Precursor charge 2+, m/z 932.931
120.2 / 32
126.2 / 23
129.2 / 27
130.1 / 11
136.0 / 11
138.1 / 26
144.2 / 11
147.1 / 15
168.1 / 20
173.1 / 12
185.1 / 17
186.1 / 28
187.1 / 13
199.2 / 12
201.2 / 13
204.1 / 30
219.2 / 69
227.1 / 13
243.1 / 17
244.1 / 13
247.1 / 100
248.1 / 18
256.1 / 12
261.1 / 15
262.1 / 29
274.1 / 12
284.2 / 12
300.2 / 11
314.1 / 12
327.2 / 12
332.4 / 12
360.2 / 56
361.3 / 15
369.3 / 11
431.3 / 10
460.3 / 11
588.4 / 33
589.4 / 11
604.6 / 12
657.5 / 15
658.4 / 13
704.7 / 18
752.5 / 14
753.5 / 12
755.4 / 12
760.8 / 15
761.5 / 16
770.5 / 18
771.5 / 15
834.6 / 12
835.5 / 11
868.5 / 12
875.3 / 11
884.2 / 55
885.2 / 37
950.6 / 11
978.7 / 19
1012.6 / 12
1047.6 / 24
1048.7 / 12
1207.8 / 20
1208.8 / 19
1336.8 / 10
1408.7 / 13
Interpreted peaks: 247.1 -> b2 | 219.2 -> a2 | 360.2 -> b3 | 884.2 -> parent-H3PO4++ | 588.4 -> y5 | 120.2 -> Imm-F | 262.1 -> y2 | 129.2 -> y1-H2O | 1047.6 -> y9-H3PO4 | 770.5 -> y7-H3PO4 | 147.1 -> y1 | 361.3 -> b3 isotope | 657.5 -> y6-H3PO4 | 755.4 -> y6 | 868.5 -> y7 | 834.6 -> y14-H3PO4++ | 1048.7 -> y9-H3PO4 isotope | 332.4 -> a3 | 589.4 -> y5 isotope | 136.0 -> Imm-Y | 1336.8 -> y11-H3PO4 | 431.3 -> b4
Candidate: VFLAEC(cam)YNLS(ph)PTKDK (fairly high); VFLAEC(cam)YNLSPT(ph)KDK (very low)
Mods: carbamidomethylation on C6 and phosphorylation on S10 | Formula: C80H126N19O28PS | Intensity explained: 48% | From protein: NT-3 growth factor receptor (NTRK3, Q16288) | Location: 552-566

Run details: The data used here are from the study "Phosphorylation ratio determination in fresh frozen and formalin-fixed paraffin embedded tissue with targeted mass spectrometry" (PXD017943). Source organism: Homo sapiens. Experimental condition: material: fresh frozen brain tissue; clinical group: normal brain. The instrument in this experiment was Orbitrap Fusion Lumos. Fragment tolerance: 0.5 m/z.